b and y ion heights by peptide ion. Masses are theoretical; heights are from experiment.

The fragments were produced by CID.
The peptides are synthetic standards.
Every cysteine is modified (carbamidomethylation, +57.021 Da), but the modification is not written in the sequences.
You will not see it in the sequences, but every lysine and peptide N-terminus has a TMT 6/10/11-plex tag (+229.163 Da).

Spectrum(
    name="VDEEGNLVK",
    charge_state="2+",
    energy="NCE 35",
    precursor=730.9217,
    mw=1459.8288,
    peaks=[
    (329.239, 24, "b1"),
    (376.276, 80, "y1"),
    (444.266, 100, "b2"),
    (444.771, 20, "y6^2"),
    (475.344, 31, "y2"),
    (573.308, 32, "b3"),
    (588.428, 23, "y3"),
    (702.471, 53, "y4"),
    (759.372, 55, "b5"),
    (873.415, 19, "b6"),
    (888.535, 28, "y6"),
    (986.499, 42, "b7"),
    (1017.578, 73, "y7"),
    (1085.568, 59, "b8"),
    (1132.605, 42, "y8")
]
)

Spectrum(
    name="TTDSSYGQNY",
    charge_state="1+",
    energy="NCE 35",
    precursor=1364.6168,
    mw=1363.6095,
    peaks=[
    (432.266, 5, "b2"),
    (547.292, 88, "b3"),
    (634.325, 20, "b4"),
    (644.267, 1, "y5"),
    (721.357, 37, "b5"),
    (818.332, 2, "y7"),
    (884.420, 56, "b6"),
    (941.441, 36, "b7"),
    (1034.406, 3, "y9"),
    (1069.500, 98, "b8"),
    (1183.543, 100, "b9")
]
)

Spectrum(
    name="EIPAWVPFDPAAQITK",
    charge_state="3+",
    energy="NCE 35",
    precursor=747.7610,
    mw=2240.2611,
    peaks=[
    (359.213, 2, "b1"),
    (359.737, 11, "y4^2"),
    (376.276, 24, "y1"),
    (430.774, 2, "y6^2"),
    (472.297, 6, "b2"),
    (477.323, 68, "y2"),
    (479.300, 17, "y7^2"),
    (536.814, 3, "y8^2"),
    (569.350, 8, "b3"),
    (590.407, 17, "y3"),
    (610.348, 12, "y9^2"),
    (640.387, 6, "b4"),
    (658.874, 86, "y10^2"),
    (708.408, 12, "y11^2"),
    (718.466, 20, "y4"),
    (789.503, 9, "y5"),
    (801.448, 2, "y12^2"),
    (826.466, 23, "b5"),
    (836.967, 8, "y13^2"),
    (860.540, 3, "y6"),
    (925.534, 100, "b6"),
    (942.035, 8, "y15^2"),
    (957.593, 15, "y7"),
    (1072.620, 3, "y8"),
    (1169.656, 3, "b8"),
    (1284.683, 12, "b9"),
    (1316.741, 12, "y10"),
    (1672.926, 2, "y13")
]
)

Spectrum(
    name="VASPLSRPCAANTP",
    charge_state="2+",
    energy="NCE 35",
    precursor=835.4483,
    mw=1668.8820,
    peaks=[
    (329.239, 31, "b1"),
    (400.276, 26, "b2"),
    (470.793, 4, "b7^2"),
    (487.308, 31, "b3"),
    (584.361, 2, "b4"),
    (599.334, 5, "b9^2"),
    (633.266, 1, "y6"),
    (634.853, 5, "b10^2"),
    (635.814, 3, "y12^2"),
    (670.371, 9, "b11^2"),
    (697.445, 12, "b5"),
    (727.393, 50, "b12^2"),
    (730.319, 19, "y7"),
    (777.917, 100, "b13^2"),
    (784.477, 10, "b6"),
    (886.420, 7, "y8"),
    (940.578, 21, "b7"),
    (973.452, 10, "y9"),
    (1037.630, 2, "b8"),
    (1086.536, 5, "y10"),
    (1183.589, 58, "y11"),
    (1268.698, 2, "b10"),
    (1270.621, 30, "y12"),
    (1339.735, 3, "b11"),
    (1341.658, 49, "y13"),
    (1453.778, 2, "b12")
]
)